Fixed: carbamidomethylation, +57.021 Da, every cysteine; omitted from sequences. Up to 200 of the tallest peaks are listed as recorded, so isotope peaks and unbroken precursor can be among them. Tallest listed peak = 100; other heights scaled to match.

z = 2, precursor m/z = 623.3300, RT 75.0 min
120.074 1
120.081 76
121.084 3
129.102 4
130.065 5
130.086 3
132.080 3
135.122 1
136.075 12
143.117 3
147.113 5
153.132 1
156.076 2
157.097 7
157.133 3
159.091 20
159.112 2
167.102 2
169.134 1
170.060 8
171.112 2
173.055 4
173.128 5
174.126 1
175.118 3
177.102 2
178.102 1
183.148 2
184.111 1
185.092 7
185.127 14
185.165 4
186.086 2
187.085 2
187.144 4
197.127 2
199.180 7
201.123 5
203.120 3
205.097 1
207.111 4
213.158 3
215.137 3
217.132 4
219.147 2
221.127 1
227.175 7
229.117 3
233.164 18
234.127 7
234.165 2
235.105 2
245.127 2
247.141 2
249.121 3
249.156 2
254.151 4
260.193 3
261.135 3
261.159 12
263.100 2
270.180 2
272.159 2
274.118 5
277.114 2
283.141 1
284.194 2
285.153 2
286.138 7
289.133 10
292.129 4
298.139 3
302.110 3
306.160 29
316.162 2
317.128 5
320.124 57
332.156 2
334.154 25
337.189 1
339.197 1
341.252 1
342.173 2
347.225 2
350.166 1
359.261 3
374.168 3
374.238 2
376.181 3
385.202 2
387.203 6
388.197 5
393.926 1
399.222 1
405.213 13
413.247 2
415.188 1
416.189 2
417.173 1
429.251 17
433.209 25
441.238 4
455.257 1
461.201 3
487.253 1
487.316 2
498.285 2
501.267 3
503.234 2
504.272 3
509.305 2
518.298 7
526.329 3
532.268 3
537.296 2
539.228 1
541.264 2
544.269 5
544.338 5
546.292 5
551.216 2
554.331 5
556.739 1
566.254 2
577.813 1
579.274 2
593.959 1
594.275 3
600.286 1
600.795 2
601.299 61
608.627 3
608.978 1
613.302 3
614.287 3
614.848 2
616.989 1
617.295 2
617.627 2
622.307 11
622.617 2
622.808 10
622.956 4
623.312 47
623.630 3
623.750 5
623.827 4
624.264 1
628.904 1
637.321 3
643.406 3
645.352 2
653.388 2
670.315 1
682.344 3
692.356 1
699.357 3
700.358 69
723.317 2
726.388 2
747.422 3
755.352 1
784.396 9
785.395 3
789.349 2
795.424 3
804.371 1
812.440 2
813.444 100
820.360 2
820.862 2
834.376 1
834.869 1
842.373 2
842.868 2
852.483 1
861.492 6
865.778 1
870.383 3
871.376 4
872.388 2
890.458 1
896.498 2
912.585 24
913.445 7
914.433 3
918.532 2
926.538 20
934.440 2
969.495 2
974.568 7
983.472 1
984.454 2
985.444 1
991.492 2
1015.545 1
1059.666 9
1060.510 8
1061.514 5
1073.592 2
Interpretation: GDFILVGDLMR[Label:13C(6)15N(4)]
Est. probability: 0.99
Chemical formula: C49[13C]6H90N10[15N]4O16S
Calculated mass: 1244.6463 Da
Precursor mass error: -0.7 ppm
Matched intensity: 50%
Cleavages seen: 9 of 10
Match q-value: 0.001
Protein match: DNA damage-binding protein 1 (DDB1, Q16531)
Residues: 918-928
Taxon: Homo sapiens
Neutral mass: 1244.645 Da
Stretches of unproven order: G1-D2
Ion assignments: y7 = 813.444, F immonium = 120.081, y6 = 700.358, y5 = 601.299, b3 = 320.124, b4 = 433.209, y8 = 926.538, int(FI-CO) = 233.164, y3 = 429.251, y1 = 185.127, a4 = 405.213, int(FI) = 261.159, int(VG) = 157.097, int(IL) = 227.175, int(IL-CO) = 199.180, a5 = 518.298, int(GDL) = 286.138, int(DL-CO) = 201.123, b5 = 546.292, y4 = 544.269, int(LV-CO) = 185.165, a3 = 292.129, b2 = 173.055, int(VG-CO) = 129.102, int(LM-CO) = 217.132, int(LV) = 213.158, int(DFI) = 376.181, b3-H2O = 302.110, F immonium isotope = 121.084, int(DL) = 229.117, int(FI-CO) isotope = 234.165, int(FIL) = 374.238, int(LM) = 245.127, y6-NH3++ = 342.173, y2 = 316.162, int(LVGD) = 385.202, y9 = 1073.592, int(DF-CO) = 235.105, b6 = 645.352, int(DF) = 263.100, int(LVG) = 270.180, y8-NH3++ = 455.257, int(GDLM) = 417.173

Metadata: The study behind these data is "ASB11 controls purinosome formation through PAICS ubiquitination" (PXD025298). Sample origin: Homo sapiens. Proteins were cut into peptides with trypsin. MS2 fragmentation method: HCD.